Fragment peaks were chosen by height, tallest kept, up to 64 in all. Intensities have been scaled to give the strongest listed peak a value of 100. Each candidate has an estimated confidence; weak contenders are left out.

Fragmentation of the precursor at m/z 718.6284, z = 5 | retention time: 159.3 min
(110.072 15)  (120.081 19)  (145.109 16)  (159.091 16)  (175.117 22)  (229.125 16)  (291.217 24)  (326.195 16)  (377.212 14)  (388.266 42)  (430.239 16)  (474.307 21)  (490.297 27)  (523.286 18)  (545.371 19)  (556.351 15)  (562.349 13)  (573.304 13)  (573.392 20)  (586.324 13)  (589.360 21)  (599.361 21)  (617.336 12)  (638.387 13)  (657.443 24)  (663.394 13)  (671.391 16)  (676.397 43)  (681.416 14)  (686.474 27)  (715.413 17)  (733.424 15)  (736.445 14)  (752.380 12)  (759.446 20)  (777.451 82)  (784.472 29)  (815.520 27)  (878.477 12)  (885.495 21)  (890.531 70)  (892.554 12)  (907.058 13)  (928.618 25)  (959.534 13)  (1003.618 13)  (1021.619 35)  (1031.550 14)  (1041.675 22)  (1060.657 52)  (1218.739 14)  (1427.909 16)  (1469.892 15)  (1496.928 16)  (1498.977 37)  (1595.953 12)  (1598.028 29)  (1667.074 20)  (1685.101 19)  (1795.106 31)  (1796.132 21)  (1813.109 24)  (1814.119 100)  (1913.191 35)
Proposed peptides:
* (itraq4)-GK(itraq4)VIEIIK(itraq4)GGAVSEVEVETSAGIITSVITTR - secure
Calculated mass: 3588.0715 Da
Error: +9.5 ppm
Share of listed intensity explained: 58%
Backbone bonds with an ion: 22 of 30
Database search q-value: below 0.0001
Protein match: Transporter (DN052_00690, A0A2W1K564)
Location: 11-41
Organism: Acidithiobacillus ferrooxidans
Neutral mass: 3588.106 Da
Stretches of unproven order: G1-V3, V17-A21
Ion assignments:
175.117  y_1
377.212  y_3
490.297  y_4
589.360  y_5
676.397  y_6
777.451  y_7
890.531  y_8
1003.618  y_9
1060.657  y_10
573.392  b_3
686.474  b_4
815.520  b_5
928.618  b_6
1041.675  b_7
657.443  b_8++
1427.909  b_10
1498.977  b_11
1598.028  b_12
1685.101  b_13
1814.119  b_14
1913.191  b_15
638.387  b_15+++
1021.619  b_16++
681.416  b_16+++
759.446  y_7-H2O
1667.074  b_13-H2O
1796.132  b_14-H2O
145.109  whole tag

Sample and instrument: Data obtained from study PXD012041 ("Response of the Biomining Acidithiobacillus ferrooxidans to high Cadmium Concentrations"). Taxon: Acidithiobacillus ferrooxidans ATCC 53993. The enzyme used for digestion was trypsin. The mass spectrometer used for acquisition was TripleTOF 5600.